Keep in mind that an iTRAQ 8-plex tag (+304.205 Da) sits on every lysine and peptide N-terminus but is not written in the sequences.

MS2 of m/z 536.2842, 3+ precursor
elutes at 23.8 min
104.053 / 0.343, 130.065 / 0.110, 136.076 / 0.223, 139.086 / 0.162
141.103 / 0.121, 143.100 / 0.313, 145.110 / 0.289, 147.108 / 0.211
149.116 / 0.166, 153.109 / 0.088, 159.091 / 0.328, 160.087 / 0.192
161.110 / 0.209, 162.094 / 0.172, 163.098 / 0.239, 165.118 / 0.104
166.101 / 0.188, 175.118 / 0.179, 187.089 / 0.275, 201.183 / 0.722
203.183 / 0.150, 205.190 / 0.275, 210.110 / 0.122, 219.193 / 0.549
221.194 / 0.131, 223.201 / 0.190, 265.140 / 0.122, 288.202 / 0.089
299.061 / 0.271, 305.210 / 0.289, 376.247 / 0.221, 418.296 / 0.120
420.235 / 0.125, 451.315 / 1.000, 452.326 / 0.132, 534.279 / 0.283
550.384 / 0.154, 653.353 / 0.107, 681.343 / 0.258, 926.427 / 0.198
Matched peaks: 451.32 y1, 550.38 y2, 420.24 b1, 534.28 b2, 681.34 b3, 926.43 b6, 653.35 a3, 104.05 M immonium, 305.21 whole tag
Assignment: DNFMGGMVK (prob. 90%)
Modifications: only the fixed ones
Error: -10.0 ppm
Matched intensity: 29%
Backbone bonds with an ion: 6 of 8
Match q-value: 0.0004
Organism: Acanthochromis polyacanthus
Order taken from the database: M4-G6

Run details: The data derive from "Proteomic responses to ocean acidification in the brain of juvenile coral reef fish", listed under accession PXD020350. Source organism: Acanthochromis polyacanthus. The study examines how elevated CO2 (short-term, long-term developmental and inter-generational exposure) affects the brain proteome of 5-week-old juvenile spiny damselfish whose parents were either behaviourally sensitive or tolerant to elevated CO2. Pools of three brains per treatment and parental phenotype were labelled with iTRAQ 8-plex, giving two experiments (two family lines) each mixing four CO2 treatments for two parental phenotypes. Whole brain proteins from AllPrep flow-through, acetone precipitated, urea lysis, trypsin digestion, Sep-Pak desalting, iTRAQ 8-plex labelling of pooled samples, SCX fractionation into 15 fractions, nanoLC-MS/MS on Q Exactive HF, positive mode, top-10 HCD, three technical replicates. Sample details: material: whole brain; time: juvenile, 5 weeks old; extract: protein, tryptic peptides, SCX fractionated; mixed channels: control and elevated CO2 (short-term, long-term, inter-generational) for sensitive and tolerant parental phenotypes. Peptides were generated by digestion with trypsin. Measurements were performed with Q Exactive HF as the instrument.